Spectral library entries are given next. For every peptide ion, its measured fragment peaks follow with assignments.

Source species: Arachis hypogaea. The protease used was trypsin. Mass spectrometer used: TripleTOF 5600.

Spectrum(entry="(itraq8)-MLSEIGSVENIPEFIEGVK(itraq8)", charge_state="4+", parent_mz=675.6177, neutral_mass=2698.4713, mass=[102.059,129.103,136.079,141.100,143.104,145.106,147.111,154.125,159.114,199.074,199.110,201.125,201.184,203.185,205.194,215.121,215.139,219.192,219.206,221.197,226.083,227.105,229.122,233.166,244.091,255.086,266.135,279.135,304.228,305.209,321.187,328.164,343.160,346.171,357.185,373.172,374.174,385.172,390.195,408.247,408.270,418.295,419.190,420.238,436.251,439.754,440.243,446.326,451.317,451.343,459.255,487.250,521.346,549.320,549.341,550.384,552.295,584.391,600.296,607.401,607.434,608.392,616.311,618.352,618.382,636.349,636.376,718.433,736.434,736.465,737.405,746.406,747.385,765.363,765.403,765.435,849.512,849.552,850.488,878.466,878.499,880.495,935.495,935.532,996.596,1004.495,1004.521,1004.552,1006.546,1022.534,1075.632,1103.617,1108.624,1222.668,1222.694,1222.718,1364.726,1365.709,1477.765,1477.798], height=[8,8,16,15,21,15,15,22,12,10,26,11,41,11,9,8,8,21,8,14,9,84,15,13,12,10,11,8,6,27,40,5,9,7,8,6,46,6,10,7,6,13,6,7,83,6,7,6,100,6,12,14,8,31,37,13,6,7,9,53,6,9,10,27,6,12,22,10,39,7,14,10,10,6,79,36,7,6,8,9,25,7,15,10,8,10,22,17,6,21,7,7,5,9,8,9,7,7,10,11], ann=["","","","","","","","","","","","","","","","","","","","","","","","","","","","","","whole tag","","","internal VEN","","","internal GSVE","","","","","","","","","b1","","","","y1","","","","a2","","b2","y2","","","","y3","","","","b3-H2O","","","b3","y4-H2O","","y4","","","","","b4","","","","","","b5","","","b6","y6","","","b7-H2O","","b7","","b8-H2O","y7-NH3","","y8","","b10","","","b11"])
ID confidence: 0.99